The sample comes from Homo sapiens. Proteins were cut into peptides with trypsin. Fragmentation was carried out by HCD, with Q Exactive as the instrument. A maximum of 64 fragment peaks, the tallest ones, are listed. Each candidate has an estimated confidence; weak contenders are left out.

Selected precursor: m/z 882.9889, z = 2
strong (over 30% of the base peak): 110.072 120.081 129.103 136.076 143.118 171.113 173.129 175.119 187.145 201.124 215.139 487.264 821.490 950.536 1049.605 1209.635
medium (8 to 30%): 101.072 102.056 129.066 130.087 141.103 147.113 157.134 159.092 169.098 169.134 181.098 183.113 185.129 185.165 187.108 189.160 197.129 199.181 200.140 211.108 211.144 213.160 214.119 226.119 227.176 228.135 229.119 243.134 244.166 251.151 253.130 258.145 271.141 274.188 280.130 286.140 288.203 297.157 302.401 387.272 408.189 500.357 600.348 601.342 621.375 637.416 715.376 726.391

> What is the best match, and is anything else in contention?
SLLK(+114.04)C(+57.02)VESLSFIVR (0.99)

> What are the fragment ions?
102.056 immonium E | 120.081 immonium F | 173.129 a2 | 175.119 y1 | 183.113 b2-H2O | 201.124 b2 | 274.188 y2 | 387.272 y3 | 621.375 y5 | 726.391 y11²⁺ | 821.490 y7 | 950.536 y8 | 1049.605 y9 | 1209.635 y10

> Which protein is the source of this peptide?
Golgi-specific brefeldin A-resistance guanine nucleotide exchange factor 1 (GBF1, Q92538), residues 1389 to 1402.

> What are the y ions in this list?
y1, y2, y3, y5, y7, y8, y9, y10 and y11.